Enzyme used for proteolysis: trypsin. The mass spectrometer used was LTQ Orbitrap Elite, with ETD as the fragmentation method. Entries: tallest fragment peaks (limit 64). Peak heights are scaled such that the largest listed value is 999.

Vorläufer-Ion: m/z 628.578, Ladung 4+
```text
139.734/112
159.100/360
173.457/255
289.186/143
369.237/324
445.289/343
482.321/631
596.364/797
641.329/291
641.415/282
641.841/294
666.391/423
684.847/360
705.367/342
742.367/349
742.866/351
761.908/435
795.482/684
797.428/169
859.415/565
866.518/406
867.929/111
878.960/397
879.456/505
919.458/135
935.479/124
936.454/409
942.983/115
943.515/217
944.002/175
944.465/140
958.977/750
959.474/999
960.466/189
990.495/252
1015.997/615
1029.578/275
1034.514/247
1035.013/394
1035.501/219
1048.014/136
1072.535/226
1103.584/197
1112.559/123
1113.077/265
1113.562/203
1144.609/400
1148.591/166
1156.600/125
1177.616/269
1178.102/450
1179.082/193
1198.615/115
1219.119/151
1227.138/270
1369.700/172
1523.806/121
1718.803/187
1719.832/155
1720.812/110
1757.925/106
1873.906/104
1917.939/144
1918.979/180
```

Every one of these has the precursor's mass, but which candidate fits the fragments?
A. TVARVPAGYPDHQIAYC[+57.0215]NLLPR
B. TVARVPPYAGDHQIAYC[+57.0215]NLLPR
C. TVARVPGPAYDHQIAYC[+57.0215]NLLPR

C.

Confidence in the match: 99%
Peak assignments: y7 935.479, z1 159.100, z3 369.237, z4 482.321, z5 596.364, z7 919.458, z8 990.495, z9 1103.584, z11++ 684.847, z12++ 742.367, z14++ 859.415, z16++ 936.454, z18++ 1034.514, z19++ 1112.559, c3 289.186, c4 445.289, c6 641.415, c8 795.482, c9 866.518, c10 1029.578, c11 1144.609, c13++ 705.367, c14++ 761.908, c15++ 797.428, c16++ 878.960, c17++ 958.977, c18++ 1015.997, c19++ 1072.535, c21++ 1177.616, z11+H 1369.700, z12++ isotope 742.866, c16++ isotope 879.456, c17++ isotope 959.474, z18++ isotope 1035.013